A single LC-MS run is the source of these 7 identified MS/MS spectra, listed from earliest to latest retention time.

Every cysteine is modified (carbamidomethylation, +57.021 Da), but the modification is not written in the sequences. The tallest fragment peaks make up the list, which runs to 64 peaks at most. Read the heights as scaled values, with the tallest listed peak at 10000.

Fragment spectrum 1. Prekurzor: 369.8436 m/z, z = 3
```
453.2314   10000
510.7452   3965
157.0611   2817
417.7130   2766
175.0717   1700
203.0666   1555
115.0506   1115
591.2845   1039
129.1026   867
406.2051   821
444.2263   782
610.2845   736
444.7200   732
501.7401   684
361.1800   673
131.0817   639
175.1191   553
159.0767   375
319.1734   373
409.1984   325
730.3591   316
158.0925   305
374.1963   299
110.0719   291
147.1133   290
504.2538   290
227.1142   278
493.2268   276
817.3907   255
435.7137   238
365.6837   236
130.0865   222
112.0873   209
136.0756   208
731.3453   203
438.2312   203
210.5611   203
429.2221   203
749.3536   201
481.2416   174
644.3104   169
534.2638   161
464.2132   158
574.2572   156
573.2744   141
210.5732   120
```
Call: SDASRGQSGSR (99%)
Matched intensity: 75%
Observed mass: 1106.509 Da
Order not shown by the fragments: G9-S10
Peak annotations: {"175.1191": "y1", "319.1734": "y3", "406.2051": "y4", "534.2638": "y5", "591.2845": "y6", "374.1963": "y7^2", "417.7130": "y8^2", "453.2314": "y9^2", "510.7452": "y10^2", "203.0666": "b2", "574.2572": "b6", "158.0925": "y1-NH3", "573.2744": "y6-H2O", "730.3591": "y7-NH3", "365.6837": "y7-NH3^2", "817.3907": "y8-NH3", "409.1984": "y8-NH3^2", "444.2263": "y9-H2O^2", "444.7200": "y9-NH3^2", "501.7401": "y10-H2O^2", "175.0717": "a2", "131.0817": "internal AS-CO", "159.0767": "internal AS", "429.2221": "internal SRGQ", "112.0873": "imm R-NH3"}

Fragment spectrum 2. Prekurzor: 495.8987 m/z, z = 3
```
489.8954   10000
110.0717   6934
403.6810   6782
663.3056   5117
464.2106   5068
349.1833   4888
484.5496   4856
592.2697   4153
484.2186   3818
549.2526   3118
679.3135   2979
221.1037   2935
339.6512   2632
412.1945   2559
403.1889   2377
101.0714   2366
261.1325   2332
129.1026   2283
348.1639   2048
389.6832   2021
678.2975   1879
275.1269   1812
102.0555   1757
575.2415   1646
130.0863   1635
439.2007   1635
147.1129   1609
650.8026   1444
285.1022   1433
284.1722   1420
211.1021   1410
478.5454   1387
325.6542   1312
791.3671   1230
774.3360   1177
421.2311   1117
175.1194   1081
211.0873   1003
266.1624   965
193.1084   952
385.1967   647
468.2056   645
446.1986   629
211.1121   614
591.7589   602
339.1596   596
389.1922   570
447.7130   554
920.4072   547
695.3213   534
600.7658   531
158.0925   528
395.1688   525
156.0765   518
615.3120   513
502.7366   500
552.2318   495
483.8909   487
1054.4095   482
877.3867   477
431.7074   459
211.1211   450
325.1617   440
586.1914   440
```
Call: QGSRHEQAQDSSR (99%)
Matched intensity: 66%
Observed mass: 1484.674 Da
Order not shown by the fragments: S3-H5
Peak annotations: {"175.1194": "y1", "349.1833": "y3", "464.2106": "y4", "592.2697": "y5", "663.3056": "y6", "791.3671": "y7", "920.4072": "y8", "650.8026": "y11^2", "679.3135": "y12^2", "695.3213": "b6", "348.1639": "b6^2", "412.1945": "b7^2", "447.7130": "b8^2", "446.1986": "y4-H2O", "575.2415": "y5-NH3", "774.3360": "y7-NH3", "549.2526": "b5-NH3", "275.1269": "b5-NH3^2", "678.2975": "b6-NH3", "339.1596": "b6-H2O^2", "339.6512": "b6-NH3^2", "403.1889": "b7-H2O^2", "403.6810": "b7-NH3^2", "877.3867": "b8-NH3", "439.2007": "b8-NH3^2", "502.7366": "b9-H2O^2", "101.0714": "a1", "158.0925": "a2", "489.8954": "precursor-H2O^3", "395.1688": "internal HEQ", "102.0555": "imm E", "110.0717": "imm H"}

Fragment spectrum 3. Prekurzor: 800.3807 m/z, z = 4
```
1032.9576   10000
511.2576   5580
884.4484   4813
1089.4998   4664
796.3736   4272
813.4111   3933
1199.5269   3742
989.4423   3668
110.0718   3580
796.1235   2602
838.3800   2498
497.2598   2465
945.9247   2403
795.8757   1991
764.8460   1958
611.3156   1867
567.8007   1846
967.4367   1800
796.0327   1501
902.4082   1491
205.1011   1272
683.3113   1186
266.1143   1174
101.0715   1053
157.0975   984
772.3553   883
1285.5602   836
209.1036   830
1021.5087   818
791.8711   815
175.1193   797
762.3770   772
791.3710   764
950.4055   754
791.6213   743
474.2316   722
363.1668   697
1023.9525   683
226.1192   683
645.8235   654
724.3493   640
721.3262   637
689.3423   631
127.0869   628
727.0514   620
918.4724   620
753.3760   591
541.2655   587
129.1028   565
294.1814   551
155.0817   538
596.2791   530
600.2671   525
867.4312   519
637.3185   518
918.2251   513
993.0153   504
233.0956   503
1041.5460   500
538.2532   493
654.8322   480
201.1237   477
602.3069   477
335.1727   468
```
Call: RLLEGEDAHLSSSQFSSGSQ(+0.98)SSRDVTSSSR (90%)
Matched intensity: 73%
Observed mass: 3197.494 Da
Order not shown by the fragments: R1-D7, S17-Q20, S21-S29
Peak annotations: {"175.1193": "y1", "541.2655": "y10^2", "721.3262": "y14^2", "764.8460": "y15^2", "838.3800": "y16^2", "902.4082": "y17^2", "945.9247": "y18^2", "989.4423": "y19^2", "1032.9576": "y20^2", "1089.4998": "y21^2", "772.3553": "y22^3", "796.0327": "y23^3", "813.4111": "b7", "884.4484": "b8", "1021.5087": "b9", "511.2576": "b9^2", "567.8007": "b10^2", "611.3156": "b11^2", "654.8322": "b12^2", "762.3770": "b14^2", "1023.9525": "y20-H2O^2", "127.0869": "b2-NH3^2", "602.3069": "b11-H2O^2", "645.8235": "b12-H2O^2", "689.3423": "b13-H2O^2", "753.3760": "b14-H2O^2", "795.8757": "precursor-H2O^4", "796.1235": "precursor-NH3^4", "201.1237": "internal LS", "209.1036": "internal AH", "363.1668": "internal SQF", "101.0715": "imm Q", "110.0718": "imm H", "796.3736": "precursor-NH3^4 13C"}

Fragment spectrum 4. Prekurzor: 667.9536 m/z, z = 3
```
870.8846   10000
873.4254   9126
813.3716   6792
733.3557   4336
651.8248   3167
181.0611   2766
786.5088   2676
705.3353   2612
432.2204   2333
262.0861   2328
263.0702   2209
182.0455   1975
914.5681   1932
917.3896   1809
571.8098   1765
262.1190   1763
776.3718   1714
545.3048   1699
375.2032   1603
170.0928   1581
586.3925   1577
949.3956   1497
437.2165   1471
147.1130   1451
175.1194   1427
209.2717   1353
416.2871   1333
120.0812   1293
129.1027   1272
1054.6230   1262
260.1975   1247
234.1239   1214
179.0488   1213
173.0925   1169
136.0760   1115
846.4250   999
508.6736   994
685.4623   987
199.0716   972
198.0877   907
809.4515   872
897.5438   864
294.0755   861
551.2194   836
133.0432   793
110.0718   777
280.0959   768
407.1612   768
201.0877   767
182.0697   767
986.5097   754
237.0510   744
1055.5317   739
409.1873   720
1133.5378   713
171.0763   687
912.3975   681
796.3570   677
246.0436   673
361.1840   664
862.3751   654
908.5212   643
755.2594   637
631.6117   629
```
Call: NM(+15.99)DCYCRIPACIAGER (99%)
Matched intensity: 53%
Observed mass: 2000.839 Da
Order not shown by the fragments: N1-M2, G14-E15
Peak annotations: {"175.1194": "y1", "361.1840": "y3", "432.2204": "y4", "545.3048": "y5", "705.3353": "y6", "776.3718": "y7", "873.4254": "y8", "437.2165": "y8^2", "986.5097": "y9", "571.8098": "y10^2", "651.8248": "y11^2", "733.3557": "y12^2", "813.3716": "y13^2", "870.8846": "y14^2", "262.0861": "b2", "508.6736": "b7^2", "862.3751": "y14-NH3^2", "198.0877": "b2-CH4SO", "263.0702": "internal M(+15.99)D", "133.0432": "imm C(cam)", "136.0760": "imm Y"}

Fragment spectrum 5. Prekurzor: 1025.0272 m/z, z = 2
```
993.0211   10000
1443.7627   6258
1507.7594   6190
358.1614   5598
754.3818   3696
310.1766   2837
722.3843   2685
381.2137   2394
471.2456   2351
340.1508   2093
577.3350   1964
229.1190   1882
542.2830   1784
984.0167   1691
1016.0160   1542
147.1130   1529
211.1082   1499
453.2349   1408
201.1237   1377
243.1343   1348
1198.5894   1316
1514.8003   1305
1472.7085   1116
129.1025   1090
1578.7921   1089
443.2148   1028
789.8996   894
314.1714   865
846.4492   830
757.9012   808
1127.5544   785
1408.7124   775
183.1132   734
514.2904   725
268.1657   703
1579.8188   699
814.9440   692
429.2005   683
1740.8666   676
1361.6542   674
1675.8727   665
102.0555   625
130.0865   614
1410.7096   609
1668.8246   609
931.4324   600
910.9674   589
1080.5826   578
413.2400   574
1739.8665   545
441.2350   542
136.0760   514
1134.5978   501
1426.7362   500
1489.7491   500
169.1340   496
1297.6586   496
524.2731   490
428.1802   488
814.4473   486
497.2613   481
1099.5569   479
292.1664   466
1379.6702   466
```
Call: EVELAPGASDRVTM(+15.99)PVAYK (99%)
Matched intensity: 87%
Observed mass: 2048.040 Da
Order not shown by the fragments: E1-V2, G7-D10, R11-M14, P15-V16
Peak annotations: {"147.1130": "y1", "310.1766": "y2", "381.2137": "y3", "577.3350": "y5", "1080.5826": "y9", "1410.7096": "y13", "1507.7594": "y14", "754.3818": "y14^2", "1578.7921": "y15", "789.8996": "y15^2", "846.4492": "y16^2", "910.9674": "y17^2", "229.1190": "b2", "358.1614": "b3", "471.2456": "b4", "542.2830": "b5", "1472.7085": "b14", "1668.8246": "b16", "1739.8665": "b17", "129.1025": "y1-H2O", "130.0865": "y1-NH3", "292.1664": "y2-H2O", "1443.7627": "y14-CH4SO", "1489.7491": "y14-H2O", "722.3843": "y14-CH4SO^2", "1514.8003": "y15-CH4SO", "757.9012": "y15-CH4SO^2", "814.4473": "y16-CH4SO^2", "211.1082": "b2-H2O", "340.1508": "b3-H2O", "453.2349": "b4-H2O", "524.2731": "b5-H2O", "1408.7124": "b14-CH4SO", "1675.8727": "b17-CH4SO", "102.0555": "a1", "201.1237": "a2", "514.2904": "a5", "993.0211": "precursor-CH4SO^2", "1016.0160": "precursor-H2O^2", "243.1343": "internal EL", "268.1657": "internal PVA", "314.1714": "internal ELA", "413.2400": "internal VELA", "428.1802": "internal PGASD", "136.0760": "imm Y", "814.9440": "y16-CH4SO^2 13C", "1740.8666": "b17 13C"}

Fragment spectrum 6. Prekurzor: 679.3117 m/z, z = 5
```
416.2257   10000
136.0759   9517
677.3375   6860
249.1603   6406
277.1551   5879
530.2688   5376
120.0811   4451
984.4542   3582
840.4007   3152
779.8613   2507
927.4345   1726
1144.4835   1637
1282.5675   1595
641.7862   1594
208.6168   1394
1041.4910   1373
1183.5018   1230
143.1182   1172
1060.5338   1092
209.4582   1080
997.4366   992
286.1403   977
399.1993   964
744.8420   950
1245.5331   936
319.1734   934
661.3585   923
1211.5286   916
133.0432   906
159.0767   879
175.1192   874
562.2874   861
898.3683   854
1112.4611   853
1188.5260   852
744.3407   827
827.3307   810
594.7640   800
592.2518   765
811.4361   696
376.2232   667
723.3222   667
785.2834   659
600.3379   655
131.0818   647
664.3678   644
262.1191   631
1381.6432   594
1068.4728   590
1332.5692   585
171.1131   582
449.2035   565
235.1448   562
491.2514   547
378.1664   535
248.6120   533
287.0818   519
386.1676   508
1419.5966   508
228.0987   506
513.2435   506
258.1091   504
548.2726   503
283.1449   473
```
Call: IYVDAVINHMCGNAVSAGTSSTCGSYFNPGSR (99%)
Matched intensity: 77%
Observed mass: 3391.522 Da
Order not shown by the fragments: I1-Y2, I7-N13, V15-T19, G30-S31
Peak annotations: {"175.1192": "y1", "319.1734": "y3", "416.2257": "y4", "208.6168": "y4^2", "530.2688": "y5", "677.3375": "y6", "840.4007": "y7", "927.4345": "y8", "984.4542": "y9", "1144.4835": "y10", "1245.5331": "y11", "1332.5692": "y12", "1419.5966": "y13", "277.1551": "b2", "376.2232": "b3", "491.2514": "b4", "562.2874": "b5", "661.3585": "b6", "744.3407": "b13^2", "779.8613": "b14^2", "399.1993": "y4-NH3", "513.2435": "y5-NH3", "249.1603": "a2", "131.0818": "internal SA-CO", "143.1182": "internal AV-CO", "159.0767": "internal SA", "171.1131": "internal AV", "262.1191": "internal FN", "286.1403": "internal VDA", "378.1664": "internal YVD", "449.2035": "internal YVDA", "120.0811": "imm F", "133.0432": "imm C(cam)", "136.0759": "imm Y", "744.8420": "b13^2 13C"}

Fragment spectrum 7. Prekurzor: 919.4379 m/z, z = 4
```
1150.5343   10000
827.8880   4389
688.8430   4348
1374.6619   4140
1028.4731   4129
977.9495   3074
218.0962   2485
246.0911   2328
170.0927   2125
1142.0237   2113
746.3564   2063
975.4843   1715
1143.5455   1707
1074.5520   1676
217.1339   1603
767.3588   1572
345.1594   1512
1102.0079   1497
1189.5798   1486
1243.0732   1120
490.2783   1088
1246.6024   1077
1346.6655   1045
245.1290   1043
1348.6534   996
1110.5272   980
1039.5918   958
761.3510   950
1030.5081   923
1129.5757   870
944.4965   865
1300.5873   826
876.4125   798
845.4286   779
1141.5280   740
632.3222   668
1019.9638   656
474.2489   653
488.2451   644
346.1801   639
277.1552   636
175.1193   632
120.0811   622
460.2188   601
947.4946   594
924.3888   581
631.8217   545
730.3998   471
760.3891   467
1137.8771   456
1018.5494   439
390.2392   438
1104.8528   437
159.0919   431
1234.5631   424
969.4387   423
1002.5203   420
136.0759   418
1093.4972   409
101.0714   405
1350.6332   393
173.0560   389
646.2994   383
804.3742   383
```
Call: NMVNFRNVVDGQPFTNWYDNGSNQVAFGRGNR via the M+1 peak (90%)
Matched intensity: 82%
Observed mass: 3673.722 Da (M+1 peak)
Order not shown by the fragments: N1-M2, N4-N7, N16-W17, G21-R29, G30-N31
Peak annotations: {"175.1193": "y1", "346.1801": "y3", "631.8217": "y12^2", "688.8430": "y13^2", "746.3564": "y14^2", "827.8880": "y15^2", "977.9495": "y17^2", "1028.4731": "y18^2", "1102.0079": "y19^2", "1150.5343": "y20^2", "767.3588": "y20^3", "1243.0732": "y22^2", "1300.5873": "y23^2", "1110.5272": "y29^3", "1143.5455": "y30^3", "246.0911": "b2", "345.1594": "b3", "876.4125": "b7", "975.4843": "b8", "488.2451": "b8^2", "1074.5520": "b9", "1189.5798": "b10", "1246.6024": "b11", "1374.6619": "b12", "760.3891": "y7-NH3", "969.4387": "y17-NH3^2", "1019.9638": "y18-NH3^2", "1093.4972": "y19-NH3^2", "1141.5280": "y20-H2O^2", "1142.0237": "y20-NH3^2", "1234.5631": "y22-NH3^2", "218.0962": "a2", "947.4946": "a8", "1346.6655": "a12", "173.0560": "internal DG", "217.1339": "internal PF-CO", "245.1290": "internal PF", "460.2188": "internal PFTN", "646.2994": "internal PFTNW", "101.0714": "imm Q", "120.0811": "imm F", "136.0759": "imm Y", "159.0919": "imm W", "632.3222": "y12^2 13C"}

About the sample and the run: The origin of the sample is Homo sapiens. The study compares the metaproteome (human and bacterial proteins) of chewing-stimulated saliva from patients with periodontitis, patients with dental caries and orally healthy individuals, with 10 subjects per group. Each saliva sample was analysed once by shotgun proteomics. Sample details: material: stimulated saliva; extract: LysC and trypsin digest; method: nano-LC C18 reversed phase, Q Exactive HF, top12 DDA HCD. The protein sample was treated with trypsin for digestion. Fragmentation: HCD.